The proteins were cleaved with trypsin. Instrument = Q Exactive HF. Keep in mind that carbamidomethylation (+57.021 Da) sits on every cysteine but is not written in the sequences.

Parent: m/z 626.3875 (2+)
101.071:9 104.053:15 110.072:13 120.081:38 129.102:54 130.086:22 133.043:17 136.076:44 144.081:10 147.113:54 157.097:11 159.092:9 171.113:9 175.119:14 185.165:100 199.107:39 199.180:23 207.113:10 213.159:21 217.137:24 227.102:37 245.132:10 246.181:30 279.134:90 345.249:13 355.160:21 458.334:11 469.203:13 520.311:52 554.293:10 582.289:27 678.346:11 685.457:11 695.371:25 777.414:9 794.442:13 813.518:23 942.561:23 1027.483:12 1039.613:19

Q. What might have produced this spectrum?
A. VIPEQNLLVVK (prob. 99%)

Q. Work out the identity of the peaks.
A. imm. Q = 101.071, y1-18 = 129.102, y1-17 = 130.086, y1 = 147.113, a2 = 185.165, int. PE-28 = 199.107, b2 = 213.159, int. PE = 227.102, y2 = 246.181, y3 = 345.249, int. PEQ = 355.160, y4 = 458.334, int. PEQN = 469.203, y9(2+) = 520.311, int. PEQNL = 582.289, y6 = 685.457, int. PEQNLL = 695.371, b7-17 = 777.414, b7 = 794.442, y7 = 813.518, y8 = 942.561, y9 = 1039.613

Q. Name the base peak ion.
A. Peak m/z 185.165 -> a2: the first 2 residues (VI), charge 1+, minus CO.

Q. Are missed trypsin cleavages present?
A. Zero.

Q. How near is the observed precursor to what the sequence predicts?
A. Calculated m/z 626.3872 implies an error of +0.5 ppm.

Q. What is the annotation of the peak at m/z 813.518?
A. The signal at m/z 813.518 is annotated y7: the last 7 residues (QNLLVVK), charge 1+.